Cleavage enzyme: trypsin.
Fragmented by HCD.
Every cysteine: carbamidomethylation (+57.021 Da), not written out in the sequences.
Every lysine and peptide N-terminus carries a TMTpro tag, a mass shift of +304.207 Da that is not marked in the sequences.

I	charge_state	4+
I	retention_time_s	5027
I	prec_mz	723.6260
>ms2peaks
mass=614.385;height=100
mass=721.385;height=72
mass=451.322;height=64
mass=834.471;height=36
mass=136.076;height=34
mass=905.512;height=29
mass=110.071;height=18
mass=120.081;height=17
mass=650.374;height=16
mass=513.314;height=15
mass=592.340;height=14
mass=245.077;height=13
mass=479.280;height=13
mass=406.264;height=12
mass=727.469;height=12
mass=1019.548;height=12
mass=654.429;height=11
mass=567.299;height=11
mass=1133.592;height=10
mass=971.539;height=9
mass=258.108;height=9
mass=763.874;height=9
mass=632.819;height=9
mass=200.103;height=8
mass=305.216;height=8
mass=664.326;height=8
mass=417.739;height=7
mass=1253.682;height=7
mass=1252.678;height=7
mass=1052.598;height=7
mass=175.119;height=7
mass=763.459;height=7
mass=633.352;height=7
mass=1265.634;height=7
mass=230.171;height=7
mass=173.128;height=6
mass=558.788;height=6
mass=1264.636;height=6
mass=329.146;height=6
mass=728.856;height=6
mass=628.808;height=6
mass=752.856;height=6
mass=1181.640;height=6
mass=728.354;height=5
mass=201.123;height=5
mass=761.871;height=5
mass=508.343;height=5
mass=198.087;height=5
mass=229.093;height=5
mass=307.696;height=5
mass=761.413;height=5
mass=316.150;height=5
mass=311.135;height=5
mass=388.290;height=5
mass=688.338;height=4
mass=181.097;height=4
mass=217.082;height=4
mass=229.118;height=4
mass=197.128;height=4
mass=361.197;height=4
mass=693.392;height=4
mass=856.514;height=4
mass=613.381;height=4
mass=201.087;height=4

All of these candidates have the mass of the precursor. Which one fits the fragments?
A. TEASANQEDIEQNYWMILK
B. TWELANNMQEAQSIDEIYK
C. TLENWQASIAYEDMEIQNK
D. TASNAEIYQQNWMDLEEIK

Answer: B (TWELANNMQEAQSIDEIYK).

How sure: 99%
Fragment ions: 451.322 -> y1; 614.385 -> y2; 307.696 -> y2²⁺; 727.469 -> y3; 856.514 -> y4; 971.539 -> y5; 406.264 -> b1; 592.340 -> b2; 721.385 -> b3; 834.471 -> b4; 905.512 -> b5; 1019.548 -> b6; 1133.592 -> b7; 1264.636 -> b8; 693.392 -> a3; 173.128 -> int SI-CO; 200.103 -> int AQ; 201.087 -> int EA; 201.123 -> int SI; 217.082 -> int DE-CO; 229.093 -> int NN; 229.118 -> int ID; 245.077 -> int DE; 258.108 -> int QE; 311.135 -> int QEA-H2O; 316.150 -> int SID; 329.146 -> int QEA; 136.076 -> imm. Y; 305.216 -> cleaved tag; 1265.634 -> b8+i